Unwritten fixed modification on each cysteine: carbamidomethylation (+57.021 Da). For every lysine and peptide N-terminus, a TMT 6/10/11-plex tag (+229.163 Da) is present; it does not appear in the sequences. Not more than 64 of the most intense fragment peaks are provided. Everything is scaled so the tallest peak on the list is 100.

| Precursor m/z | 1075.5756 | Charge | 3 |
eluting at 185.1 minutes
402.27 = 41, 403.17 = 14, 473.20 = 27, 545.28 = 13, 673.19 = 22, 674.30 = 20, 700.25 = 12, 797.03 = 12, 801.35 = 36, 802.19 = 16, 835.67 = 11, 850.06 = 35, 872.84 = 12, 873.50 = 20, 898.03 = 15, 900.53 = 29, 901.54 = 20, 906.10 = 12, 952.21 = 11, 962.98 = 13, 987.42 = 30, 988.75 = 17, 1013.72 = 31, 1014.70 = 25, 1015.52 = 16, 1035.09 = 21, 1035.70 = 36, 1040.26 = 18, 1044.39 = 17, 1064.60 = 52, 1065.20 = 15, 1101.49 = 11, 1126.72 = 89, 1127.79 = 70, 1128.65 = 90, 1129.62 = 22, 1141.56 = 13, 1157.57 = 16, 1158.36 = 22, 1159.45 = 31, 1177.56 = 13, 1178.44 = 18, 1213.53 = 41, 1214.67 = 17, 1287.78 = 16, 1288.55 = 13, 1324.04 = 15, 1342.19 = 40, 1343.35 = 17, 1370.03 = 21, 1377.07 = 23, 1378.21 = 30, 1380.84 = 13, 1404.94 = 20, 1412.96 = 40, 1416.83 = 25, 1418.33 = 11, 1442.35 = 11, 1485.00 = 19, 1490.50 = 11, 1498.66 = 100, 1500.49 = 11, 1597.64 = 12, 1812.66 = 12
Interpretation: SENIAGVLLPVFEVLQEGNNAQEAAGLGR (highly likely, 90%)
Modifications: only the fixed ones; Elemental formula: C138[13C]4H231N38[15N]O46; Theoretical neutral mass: 3223.7040 Da; Precursor error: +0.3 ppm; Backbone bonds with an ion: 9 of 28; Protein match: V-type proton ATPase subunit D 1 (PAPYR_7189, A0ABQ8UDL9); Species: Paratrimastix pyriformis; Order not fixed by the main ion series: S1-V7, P10-V11, F12-L15, Q16-E17, G18-N20, A21-A24, G26-R29
Explained peaks: 402.27 = y4 | 473.20 = y5 +A | 1157.57 = y12 | 952.21 = y18 2+ | 900.53 = b7 | 1013.72 = b8 +L | 1126.72 = b9 +L | 906.10 = b15 2+ | 1177.56 = b20 2+ | 1377.07 = b24 2+ | 673.19 = y7 or b4 | 801.35 = y8 or b6 | 403.17 = y4 isotope | 901.54 = b7 isotope | 1014.70 = b8 isotope | 1127.79 = b9 isotope

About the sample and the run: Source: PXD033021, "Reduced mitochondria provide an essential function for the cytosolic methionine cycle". Sample from Paratrimastix pyriformis. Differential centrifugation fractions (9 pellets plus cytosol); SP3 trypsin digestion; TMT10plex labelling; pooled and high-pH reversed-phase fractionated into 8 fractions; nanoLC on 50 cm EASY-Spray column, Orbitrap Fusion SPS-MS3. Experimental condition: material: cells; tmt channels: differential centrifugation subcellular fractions (LOPIT). Digested with trypsin. Acquisition details: instrument Orbitrap Fusion, fragmentation CID. Fragment masses are of low resolution, good to about 0.5 m/z.